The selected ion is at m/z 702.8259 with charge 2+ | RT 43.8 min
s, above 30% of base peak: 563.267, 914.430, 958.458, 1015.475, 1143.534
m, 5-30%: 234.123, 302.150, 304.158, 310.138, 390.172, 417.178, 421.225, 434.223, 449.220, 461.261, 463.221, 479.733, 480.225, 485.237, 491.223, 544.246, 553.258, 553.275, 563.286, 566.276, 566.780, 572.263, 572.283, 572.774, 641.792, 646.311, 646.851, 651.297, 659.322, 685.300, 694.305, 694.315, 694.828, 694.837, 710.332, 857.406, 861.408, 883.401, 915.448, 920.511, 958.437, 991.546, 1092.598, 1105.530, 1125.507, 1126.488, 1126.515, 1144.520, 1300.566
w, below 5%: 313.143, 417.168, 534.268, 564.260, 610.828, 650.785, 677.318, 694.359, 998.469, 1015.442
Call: NFQTGFFETADK
How sure: almost certain
Alternatives: none close
Mods: none; Chemical formula: C64H89N15O21; Precursor error: +1.1 ppm; Intensity explained: 42%; Bonds covered: 7 of 11; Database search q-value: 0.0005; Protein match: Tungsten-containing aldehyde ferredoxin oxidoreductase (NEF87_000184, A0ABY6HK49); Protein positions: 260-271; Taxon: Candidatus Lokiarchaeum; Observed mass: 1403.637 Da
What each peak is:
y4+ 434.223
y5+ 563.267
y6+ 710.332
y7+ 857.406
y8+ 914.430
y9+ 1015.475
y10+ 1143.534
y10++ 572.263
b3+ 390.172
b4+ 491.223
y10-NH3+ 1126.515
b6-H2O+ 677.318
b10-H2O+ 1125.507
b10-NH3+ 1126.488
a2+ 234.123
parent-NH3++ 694.315

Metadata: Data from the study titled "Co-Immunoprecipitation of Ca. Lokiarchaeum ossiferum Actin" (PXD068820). organism=Candidatus Lokiarchaeum ossiferum. The sample: material: formaldehyde-crosslinked cell lysate; treatment: anti-Lokiactin antibody pull-down; extract: immunoprecipitation, on-bead digest. The protease used was trypsin. Mass spectrometer used: timsTOF HT.